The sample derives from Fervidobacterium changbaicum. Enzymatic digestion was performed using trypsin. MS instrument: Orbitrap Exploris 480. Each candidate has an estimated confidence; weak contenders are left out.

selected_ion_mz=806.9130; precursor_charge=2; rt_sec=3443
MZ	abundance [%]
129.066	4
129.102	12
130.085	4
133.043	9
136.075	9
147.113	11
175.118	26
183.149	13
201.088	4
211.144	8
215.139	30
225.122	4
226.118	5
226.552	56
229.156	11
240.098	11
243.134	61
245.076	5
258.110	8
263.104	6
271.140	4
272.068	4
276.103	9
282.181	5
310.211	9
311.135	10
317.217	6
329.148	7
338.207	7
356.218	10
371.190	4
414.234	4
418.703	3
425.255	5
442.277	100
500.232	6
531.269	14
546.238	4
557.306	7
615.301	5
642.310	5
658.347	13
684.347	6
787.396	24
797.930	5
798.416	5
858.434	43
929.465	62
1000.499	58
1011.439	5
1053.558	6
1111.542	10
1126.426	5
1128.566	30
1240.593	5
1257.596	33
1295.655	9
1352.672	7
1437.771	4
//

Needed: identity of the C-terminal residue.
Arginine, i.e. R.

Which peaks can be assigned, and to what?
175.118 = y(1); 442.277 = y(4); 557.306 = y(5); 658.347 = y(6); 787.396 = y(7); 858.434 = y(8); 929.465 = y(9); 1000.499 = y(10); 1128.566 = y(11); 1257.596 = y(12); 243.134 = b(2); 356.218 = b(3); 684.347 = b(6); 425.255 = y(4)-NH3; 1111.542 = y(11)-NH3; 1240.593 = y(12)-NH3; 1352.672 = y(13)-H2O; 225.122 = b(2)-H2O; 338.207 = b(3)-H2O; 215.139 = a(2); 201.088 = int AE; 240.098 = int EQ-H2O; 258.110 = int EQ; 271.140 = int QAA; 371.190 = int IEQ

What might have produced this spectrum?
- ELIEQAAAETDPAVR (confident)